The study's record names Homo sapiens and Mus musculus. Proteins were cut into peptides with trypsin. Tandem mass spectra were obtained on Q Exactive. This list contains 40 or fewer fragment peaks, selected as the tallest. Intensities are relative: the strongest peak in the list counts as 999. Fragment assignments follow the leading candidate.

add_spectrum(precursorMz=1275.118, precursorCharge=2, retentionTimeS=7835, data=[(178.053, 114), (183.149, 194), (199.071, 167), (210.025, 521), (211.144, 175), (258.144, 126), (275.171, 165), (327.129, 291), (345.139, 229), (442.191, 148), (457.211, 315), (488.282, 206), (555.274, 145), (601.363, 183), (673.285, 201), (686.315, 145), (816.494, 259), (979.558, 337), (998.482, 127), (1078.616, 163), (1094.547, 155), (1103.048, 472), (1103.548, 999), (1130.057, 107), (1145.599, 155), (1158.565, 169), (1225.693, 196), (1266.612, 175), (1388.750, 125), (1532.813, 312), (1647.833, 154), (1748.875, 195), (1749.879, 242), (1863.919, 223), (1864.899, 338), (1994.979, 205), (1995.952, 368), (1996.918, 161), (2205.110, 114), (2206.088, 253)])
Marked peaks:
* 183.149 = PI-CO internal
* 199.071 = b2-H2O
* 211.144 = PI internal
* 258.144 = y2-NH3
* 275.171 = y2
* 327.129 = b3-H2O
* 345.139 = b3
* 442.191 = b4
* 457.211 = PIMD internal
* 488.282 = y4
* 555.274 = b5
* 601.363 = y5
* 673.285 = PIMDTD internal
* 686.315 = b6
* 816.494 = y7
* 979.558 = y8
* 1078.616 = y9
* 1094.547 = y19-NH3++
* 1103.048 = y19++
* 1103.548 = y19++ M+1
* 1158.565 = y20-NH3++
* 1225.693 = y10
* 1266.612 = p-NH3++
* 1388.750 = y11
* 1532.813 = y13
* 1647.833 = y14
* 1748.875 = y15
* 1749.879 = y15 M+1
* 1863.919 = y16
* 1994.979 = y17
* 2205.110 = y19
Best match: N(deam)TQPIMDTDGSYFVYSKLNVQK, highly likely, 95%
Modifications: deamidation on N1
Chemical formula: C113H173N27O38S
Cleavages seen: 15 of 21
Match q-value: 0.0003
Precursor neutral mass: 2548.221 Da
Order not shown by the fragments: N1-Q3, G10-S11, S16-K17, N19-V20, Q21-K22